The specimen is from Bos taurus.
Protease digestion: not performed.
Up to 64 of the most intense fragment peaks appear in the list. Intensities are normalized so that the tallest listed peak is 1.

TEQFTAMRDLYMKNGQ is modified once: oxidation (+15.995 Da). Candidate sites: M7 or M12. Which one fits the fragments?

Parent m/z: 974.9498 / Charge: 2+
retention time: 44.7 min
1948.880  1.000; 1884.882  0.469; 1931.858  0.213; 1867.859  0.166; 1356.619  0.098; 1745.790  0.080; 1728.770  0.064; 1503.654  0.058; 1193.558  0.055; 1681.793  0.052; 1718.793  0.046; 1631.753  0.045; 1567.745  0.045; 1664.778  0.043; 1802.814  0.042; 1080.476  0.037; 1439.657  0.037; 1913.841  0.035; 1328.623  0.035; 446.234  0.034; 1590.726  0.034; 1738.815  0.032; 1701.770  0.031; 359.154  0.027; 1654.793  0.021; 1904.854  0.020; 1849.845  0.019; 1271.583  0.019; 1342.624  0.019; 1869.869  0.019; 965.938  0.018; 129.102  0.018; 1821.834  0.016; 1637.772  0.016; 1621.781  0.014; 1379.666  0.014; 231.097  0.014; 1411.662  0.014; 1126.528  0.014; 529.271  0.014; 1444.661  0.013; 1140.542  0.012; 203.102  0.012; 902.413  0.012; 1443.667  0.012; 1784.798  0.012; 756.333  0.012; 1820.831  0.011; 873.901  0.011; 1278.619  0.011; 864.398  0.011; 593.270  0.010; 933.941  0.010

The site is M12, that is, TEQFTAMRDLYM[+15.9949]KNGQ. M12, not M7, is consistent with b9 at 1080.476, b10 at 1193.558 and b11 at 1356.619.

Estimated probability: 99%
Labelled peaks: 203.102 (a2); 231.097 (b2); 359.154 (b3); 446.234 (y4); 529.271 (y5-CH4SO); 593.270 (y5); 756.333 (y6); 864.398 (b14-H2O^2); 965.938 (parent-H2O^2); 1080.476 (b9); 1140.542 (y9); 1193.558 (b10); 1271.583 (y10); 1278.619 (y11-CH4SO); 1328.623 (a11); 1342.624 (y11); 1356.619 (b11); 1379.666 (y12-CH4SO); 1439.657 (b12-CH4SO); 1443.667 (y12); 1444.661 (y12 M+1); 1503.654 (b12); 1567.745 (b13-CH4SO); 1590.726 (y13); 1631.753 (b13); 1654.793 (y14-CH4SO); 1681.793 (b14-CH4SO); 1701.770 (y14-NH3); 1718.793 (y14); 1728.770 (b14-NH3); 1738.815 (b15-CH4SO); 1745.790 (b14); 1784.798 (b15-H2O); 1802.814 (b15); 1948.880 (parent)